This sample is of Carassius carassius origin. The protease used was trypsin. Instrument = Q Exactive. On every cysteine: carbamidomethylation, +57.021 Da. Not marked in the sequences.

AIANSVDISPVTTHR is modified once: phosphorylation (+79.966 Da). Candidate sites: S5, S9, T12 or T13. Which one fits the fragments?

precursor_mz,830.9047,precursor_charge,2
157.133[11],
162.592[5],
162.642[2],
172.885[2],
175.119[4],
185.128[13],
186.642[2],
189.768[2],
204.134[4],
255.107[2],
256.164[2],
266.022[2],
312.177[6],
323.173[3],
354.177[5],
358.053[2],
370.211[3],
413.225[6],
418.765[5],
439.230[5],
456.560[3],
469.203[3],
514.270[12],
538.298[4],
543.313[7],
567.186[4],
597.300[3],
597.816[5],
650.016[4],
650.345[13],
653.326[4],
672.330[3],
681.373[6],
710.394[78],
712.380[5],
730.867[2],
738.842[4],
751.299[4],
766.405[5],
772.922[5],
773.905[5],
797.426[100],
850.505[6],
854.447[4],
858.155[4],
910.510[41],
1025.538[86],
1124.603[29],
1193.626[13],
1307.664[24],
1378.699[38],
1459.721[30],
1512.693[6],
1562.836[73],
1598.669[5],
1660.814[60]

Site = S5; peptide = AIANS(+79.97)VDISPVTTHR. Checked against y7 at 797.426, y8 at 910.510 and y9 at 1025.538: S5 fits, no fit for S9. y6 at 710.394, y7 at 797.426 and y9 at 1025.538: consistent with S5, not with T12. y6 at 710.394, y7 at 797.426 and y9 at 1025.538 can be matched with the modification on S5, but not with it on T13.

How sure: high
Matched peaks: a2 157.133, y1 175.119, b2 185.128, b3 256.164, y2 312.177, b4 370.211, y3 413.225, b5-H3PO4 439.230, y4 514.270, b6-H3PO4 538.298, b7-H3PO4 653.326, y6 710.394, y13++ 738.842, b7 751.299, b8-H3PO4 766.405, y7 797.426, y8 910.510, y9 1025.538, y10 1124.603, y11-H3PO4 1193.626, y12-H3PO4 1307.664, y13-H3PO4 1378.699